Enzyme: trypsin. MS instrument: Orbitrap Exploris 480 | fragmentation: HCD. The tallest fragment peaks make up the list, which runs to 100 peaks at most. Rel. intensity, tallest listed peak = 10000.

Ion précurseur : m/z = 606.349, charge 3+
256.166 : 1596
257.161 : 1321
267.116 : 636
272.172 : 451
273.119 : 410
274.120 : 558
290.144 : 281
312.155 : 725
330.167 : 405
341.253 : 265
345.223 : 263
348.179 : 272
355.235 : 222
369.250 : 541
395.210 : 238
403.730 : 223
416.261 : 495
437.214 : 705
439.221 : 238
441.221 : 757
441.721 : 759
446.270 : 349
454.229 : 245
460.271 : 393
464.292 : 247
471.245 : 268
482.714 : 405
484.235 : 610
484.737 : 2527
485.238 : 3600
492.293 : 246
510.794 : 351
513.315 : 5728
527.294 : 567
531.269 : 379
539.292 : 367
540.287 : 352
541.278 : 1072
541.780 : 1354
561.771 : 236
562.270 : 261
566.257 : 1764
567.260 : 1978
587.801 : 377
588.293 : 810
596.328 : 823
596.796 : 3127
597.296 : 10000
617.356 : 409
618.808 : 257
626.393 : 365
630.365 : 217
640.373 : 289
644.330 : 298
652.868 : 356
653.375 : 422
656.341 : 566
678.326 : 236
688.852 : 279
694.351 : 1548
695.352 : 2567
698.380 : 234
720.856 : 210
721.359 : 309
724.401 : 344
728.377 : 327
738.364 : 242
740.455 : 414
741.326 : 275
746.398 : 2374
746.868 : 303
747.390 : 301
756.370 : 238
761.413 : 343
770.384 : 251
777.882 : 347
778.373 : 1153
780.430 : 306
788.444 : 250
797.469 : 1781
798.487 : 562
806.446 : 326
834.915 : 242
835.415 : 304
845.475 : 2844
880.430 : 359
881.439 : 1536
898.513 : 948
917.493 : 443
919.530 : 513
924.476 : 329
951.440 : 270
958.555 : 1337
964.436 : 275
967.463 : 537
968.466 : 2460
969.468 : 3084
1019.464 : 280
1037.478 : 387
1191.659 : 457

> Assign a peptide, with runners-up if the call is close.
VKHVVENLTGNLPALGR (prob. 0.99)

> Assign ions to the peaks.
513.315 -> y5+, 797.469 -> y8+, 257.161 -> y5++, 898.513 -> y9+, 596.328 -> b11++, 919.530 -> b8+, 416.261 -> y4+, 1191.659 -> b11+, 653.375 -> b12++ M+1, 740.455 -> y7+, 460.271 -> b8++, 626.393 -> y6+, 652.868 -> b12++, 510.794 -> b9++, 806.446 -> b7+, 780.430 -> y8-NH3+, 345.223 -> y3+, 788.444 -> b7-H2O+, 464.292 -> b4+, 395.210 -> b7-NH3++, 403.730 -> b7++
Probably co-isolated: ELSWKEFDR (2+, m/z 605.30): 290.144 -> y2+, 330.167 -> b3+, 437.214 -> y3+, 566.257 -> y4+, 694.351 -> y5+, 880.430 -> y6+, 967.463 -> y7+